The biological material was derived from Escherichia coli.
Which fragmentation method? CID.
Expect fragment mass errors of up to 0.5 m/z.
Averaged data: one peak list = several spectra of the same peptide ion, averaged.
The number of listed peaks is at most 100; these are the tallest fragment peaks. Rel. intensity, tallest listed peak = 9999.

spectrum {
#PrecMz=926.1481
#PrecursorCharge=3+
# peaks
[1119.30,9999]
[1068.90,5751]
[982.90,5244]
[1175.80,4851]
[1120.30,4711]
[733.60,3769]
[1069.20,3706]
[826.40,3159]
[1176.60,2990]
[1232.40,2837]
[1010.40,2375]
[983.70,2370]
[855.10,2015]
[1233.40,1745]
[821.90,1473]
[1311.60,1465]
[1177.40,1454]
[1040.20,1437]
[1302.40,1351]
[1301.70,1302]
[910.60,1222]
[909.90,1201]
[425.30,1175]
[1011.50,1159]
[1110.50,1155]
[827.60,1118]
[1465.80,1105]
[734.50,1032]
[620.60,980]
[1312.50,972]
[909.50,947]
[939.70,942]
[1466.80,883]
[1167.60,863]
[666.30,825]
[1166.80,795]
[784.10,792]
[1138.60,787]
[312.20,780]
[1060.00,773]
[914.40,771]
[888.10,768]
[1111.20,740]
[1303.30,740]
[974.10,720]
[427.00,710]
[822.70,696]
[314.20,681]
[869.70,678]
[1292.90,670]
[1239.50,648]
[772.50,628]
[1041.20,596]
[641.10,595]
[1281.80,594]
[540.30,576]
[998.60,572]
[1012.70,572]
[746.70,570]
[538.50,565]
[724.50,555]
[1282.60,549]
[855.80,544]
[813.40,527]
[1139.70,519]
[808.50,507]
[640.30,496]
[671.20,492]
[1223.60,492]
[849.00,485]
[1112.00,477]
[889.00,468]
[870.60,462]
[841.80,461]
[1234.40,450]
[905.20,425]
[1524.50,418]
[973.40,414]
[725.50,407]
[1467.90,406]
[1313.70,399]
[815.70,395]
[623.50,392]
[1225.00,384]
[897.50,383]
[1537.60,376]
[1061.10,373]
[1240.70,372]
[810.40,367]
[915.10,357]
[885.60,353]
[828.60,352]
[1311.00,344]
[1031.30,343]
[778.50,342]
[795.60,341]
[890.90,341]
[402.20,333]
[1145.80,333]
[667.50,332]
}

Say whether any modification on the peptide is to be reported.
Yes. Present: carbamidomethylation on C20.

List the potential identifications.
DVVLLTGDKPGSEPETQALC(+57.02)QLIHR, 0.99

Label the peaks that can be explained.
y20 2+ 1119.30
y19 2+ 1068.90
y17 2+ 982.90
y21 2+ 1175.80
y12 2+ 733.60
y6 826.40
y22 2+ 1232.40
y8 1010.40
y23 3+ 855.10
y22 3+ 821.90
b13 1311.60
y18 2+ 1040.20
b24 2+ 1301.70
b18-H2O 2+ 910.60
y3 425.30
y8 M+1 1011.50
y6 M+1 827.60
y12 1465.80
y10 2+ 620.60
b13 M+1 1312.50
y16-H2O 2+ 909.50
y7 939.70
y12 M+1 1466.80
b22-H2O 2+ 1167.60
y5 666.30
y9 1138.60
y2 312.20
b3 314.20
y10 1239.50
y23 2+ 1281.80
b5 540.30
b8 813.40
y9 M+1 1139.70
b15 1537.60
y10 M+1 1240.70

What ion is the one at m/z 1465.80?
m/z 1465.80 is identified as y12, representing the last 12 residues (PETQALCQLIHR), charge 1+.

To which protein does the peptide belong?
Murein peptide amidase A (mpaA, P0ACV6), residues 123 to 147.